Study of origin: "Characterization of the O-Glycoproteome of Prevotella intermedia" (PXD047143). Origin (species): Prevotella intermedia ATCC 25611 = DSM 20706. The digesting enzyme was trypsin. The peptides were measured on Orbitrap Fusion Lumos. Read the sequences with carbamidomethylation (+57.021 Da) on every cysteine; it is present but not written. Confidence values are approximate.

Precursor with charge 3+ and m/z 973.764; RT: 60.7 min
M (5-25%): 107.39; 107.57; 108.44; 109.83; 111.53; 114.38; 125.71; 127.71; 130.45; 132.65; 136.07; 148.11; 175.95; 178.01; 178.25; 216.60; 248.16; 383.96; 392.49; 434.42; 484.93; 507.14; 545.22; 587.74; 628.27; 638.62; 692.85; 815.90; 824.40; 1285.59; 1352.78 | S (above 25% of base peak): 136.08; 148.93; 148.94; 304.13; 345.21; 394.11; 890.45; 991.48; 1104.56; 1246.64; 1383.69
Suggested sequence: GTYMDMM[Oxidation]YMPDALHAAISLMEADPTK
Probability: 25%
Not ruled out: GTYMDM[Oxidation]MYMPDALHAAISLMEADPTK (prob. 25%); GTYMDMMYM[Oxidation]PDALHAAISLMEADPTK (prob. 25%); GTYM[Oxidation]DMMYMPDALHAAISLMEADPTK (prob. 15%)
Explained peaks (top candidate): 136.08 [immonium Y] | 248.16 [y2] | 304.13 [b3-H2O] | 345.21 [y3] | 394.11 [int DMM[Oxidation]] | 890.45 [y17^2] | 991.48 [y9] | 1104.56 [y10] | 1246.64 [y12] | 1383.69 [y13]